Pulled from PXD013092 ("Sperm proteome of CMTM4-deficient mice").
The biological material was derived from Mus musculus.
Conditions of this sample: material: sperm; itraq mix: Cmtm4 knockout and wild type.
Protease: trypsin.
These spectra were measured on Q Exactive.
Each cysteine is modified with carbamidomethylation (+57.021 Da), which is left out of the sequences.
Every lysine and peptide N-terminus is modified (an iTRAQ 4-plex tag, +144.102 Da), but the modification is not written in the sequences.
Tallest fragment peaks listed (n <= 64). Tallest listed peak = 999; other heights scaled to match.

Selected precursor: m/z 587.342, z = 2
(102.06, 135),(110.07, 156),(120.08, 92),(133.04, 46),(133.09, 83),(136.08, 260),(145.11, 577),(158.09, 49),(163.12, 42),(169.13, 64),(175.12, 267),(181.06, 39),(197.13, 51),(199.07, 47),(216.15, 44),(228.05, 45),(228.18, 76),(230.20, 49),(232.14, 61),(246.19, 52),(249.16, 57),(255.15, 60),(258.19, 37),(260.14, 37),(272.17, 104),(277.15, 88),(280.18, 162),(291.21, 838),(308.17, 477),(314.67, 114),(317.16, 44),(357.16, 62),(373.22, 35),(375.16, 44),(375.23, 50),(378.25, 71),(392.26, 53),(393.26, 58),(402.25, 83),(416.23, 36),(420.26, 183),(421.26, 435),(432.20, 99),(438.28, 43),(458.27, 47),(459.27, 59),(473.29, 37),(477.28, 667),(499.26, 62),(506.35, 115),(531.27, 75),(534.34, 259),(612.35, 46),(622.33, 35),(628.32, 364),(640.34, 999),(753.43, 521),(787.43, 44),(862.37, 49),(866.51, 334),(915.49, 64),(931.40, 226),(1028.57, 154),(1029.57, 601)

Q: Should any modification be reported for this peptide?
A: No modification to report.

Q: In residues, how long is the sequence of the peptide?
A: Peptide length = 7 residues.

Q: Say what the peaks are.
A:
102.06 E immonium
136.08 Y immonium
145.11 intact tag
249.16 LY-CO internal
277.15 LY internal
280.18 a1
291.21 y1
308.17 b1
393.26 a2
402.25 y2-H2O
420.26 y2
421.26 b2
459.27 y3-H2O
477.28 y3
506.35 a3
534.34 b3
622.33 y4-H2O
640.34 y4
753.43 y5
866.51 y6

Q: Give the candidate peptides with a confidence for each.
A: YLLYGEK (99%)

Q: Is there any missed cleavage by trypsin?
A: It has none.

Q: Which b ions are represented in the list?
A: b1, b2 and b3.

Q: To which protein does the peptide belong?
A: Small ribosomal subunit protein mS29 (Dap3, Q9ER88), residues 117 to 123.